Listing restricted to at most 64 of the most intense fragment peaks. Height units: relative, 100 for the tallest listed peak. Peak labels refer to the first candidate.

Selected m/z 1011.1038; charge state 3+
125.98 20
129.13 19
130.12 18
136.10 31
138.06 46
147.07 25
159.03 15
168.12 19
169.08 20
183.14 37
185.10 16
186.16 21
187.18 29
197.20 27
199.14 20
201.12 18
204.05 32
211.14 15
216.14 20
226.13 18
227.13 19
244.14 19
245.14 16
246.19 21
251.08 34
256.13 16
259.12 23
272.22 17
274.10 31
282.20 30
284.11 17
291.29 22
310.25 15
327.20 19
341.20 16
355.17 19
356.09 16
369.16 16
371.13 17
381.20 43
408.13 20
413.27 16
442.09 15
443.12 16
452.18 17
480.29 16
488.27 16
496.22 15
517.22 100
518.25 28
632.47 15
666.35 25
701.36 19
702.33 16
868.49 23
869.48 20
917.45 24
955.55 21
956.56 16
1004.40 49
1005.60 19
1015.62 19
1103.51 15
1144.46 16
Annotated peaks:
147.07	y1
169.08	a2
197.20	b2
216.14	y2-H2O
259.12	y5(2+)
274.10	y3-NH3
282.20	a3
310.25	b3
381.20	b4
480.29	b5
517.22	y5
518.25	y5 M+1
666.35	b7
701.36	y7-H3PO4
868.49	b9
917.45	y9-H3PO4
1004.40	y10-H3PO4
1005.60	y10-H3PO4 M+1
1015.62	b10
1103.51	y11-H3PO4
1144.46	b11
Proposed peptides:
#1 VPIAVGESDFENLNTEDVSSES[+79.9663]DPEGSK	0.65
#2 VPIAVGESDFENLNTEDVSS[+79.9663]ESDPEGSK	0.30

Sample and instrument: The biological material was derived from Mus musculus. For these measurements the instrument was Orbitrap Fusion Lumos. Fragments were measured at unit resolution, so match them within 0.5 m/z.